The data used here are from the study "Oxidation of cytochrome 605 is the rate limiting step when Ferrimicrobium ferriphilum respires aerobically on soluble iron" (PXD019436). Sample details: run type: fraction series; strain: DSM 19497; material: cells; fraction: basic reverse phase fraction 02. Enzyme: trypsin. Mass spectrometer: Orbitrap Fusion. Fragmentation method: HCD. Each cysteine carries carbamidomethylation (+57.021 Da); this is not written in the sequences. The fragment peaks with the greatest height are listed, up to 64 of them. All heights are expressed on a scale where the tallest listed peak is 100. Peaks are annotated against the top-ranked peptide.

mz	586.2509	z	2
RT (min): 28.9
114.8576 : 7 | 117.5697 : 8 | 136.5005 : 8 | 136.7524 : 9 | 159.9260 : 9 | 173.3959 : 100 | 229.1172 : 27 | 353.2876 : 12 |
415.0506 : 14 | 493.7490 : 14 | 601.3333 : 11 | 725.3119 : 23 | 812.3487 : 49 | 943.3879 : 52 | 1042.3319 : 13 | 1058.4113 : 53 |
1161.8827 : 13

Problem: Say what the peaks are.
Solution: y5 at 725.3119; y6 +S at 812.3487; y7 +M at 943.3879; y8 +D at 1058.4113; b2 +ID at 229.1172

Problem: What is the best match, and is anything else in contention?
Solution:
1. IDMSEYQ[Deamidated]ER (0.95)

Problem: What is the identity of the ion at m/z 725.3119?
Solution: m/z 725.3119 corresponds to y5, i.e. the last 5 residues (EYQER), charge 1+.

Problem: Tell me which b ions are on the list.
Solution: b2.